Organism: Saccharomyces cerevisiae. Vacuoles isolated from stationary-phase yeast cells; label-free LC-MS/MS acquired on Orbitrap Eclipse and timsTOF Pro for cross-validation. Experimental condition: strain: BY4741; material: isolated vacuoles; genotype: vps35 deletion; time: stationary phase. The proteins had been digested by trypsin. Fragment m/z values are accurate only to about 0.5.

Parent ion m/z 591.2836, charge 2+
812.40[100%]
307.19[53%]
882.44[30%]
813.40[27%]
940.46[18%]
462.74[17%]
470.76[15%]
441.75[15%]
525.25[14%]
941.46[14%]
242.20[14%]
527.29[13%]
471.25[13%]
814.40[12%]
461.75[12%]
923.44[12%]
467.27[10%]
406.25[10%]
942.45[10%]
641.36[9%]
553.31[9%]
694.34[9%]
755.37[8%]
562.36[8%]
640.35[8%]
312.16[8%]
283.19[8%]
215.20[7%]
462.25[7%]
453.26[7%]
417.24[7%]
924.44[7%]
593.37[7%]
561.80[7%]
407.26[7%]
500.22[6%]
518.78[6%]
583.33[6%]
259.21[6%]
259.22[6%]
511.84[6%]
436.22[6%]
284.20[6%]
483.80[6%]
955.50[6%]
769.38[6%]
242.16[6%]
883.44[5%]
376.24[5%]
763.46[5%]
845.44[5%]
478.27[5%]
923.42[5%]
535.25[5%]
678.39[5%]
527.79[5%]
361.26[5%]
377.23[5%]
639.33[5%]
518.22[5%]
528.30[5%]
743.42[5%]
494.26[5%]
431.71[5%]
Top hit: GAIQGDSFVC(cam)K
Confidence: high, 99%
Not ruled out: none
Mods: carbamidomethylation on C10
Calculated monoisotopic mass: 1180.5547 Da
Share of listed intensity explained: 47%
Bonds covered: 8 of 10
Organism: Saccharomyces cerevisiae
Termini: one end was not made by the enzyme
Ion assignments:
307.19  y2
406.25  y3
553.31  y4
640.35  y5
755.37  y6
812.40  y7
940.46  y8
470.76  y8++
527.29  y9++
242.20  b3
535.25  y4-H2O
923.44  y8-NH3
461.75  y8-H2O++
525.25  b6-NH3
813.40  y7 13C
924.44  y8-NH3 13C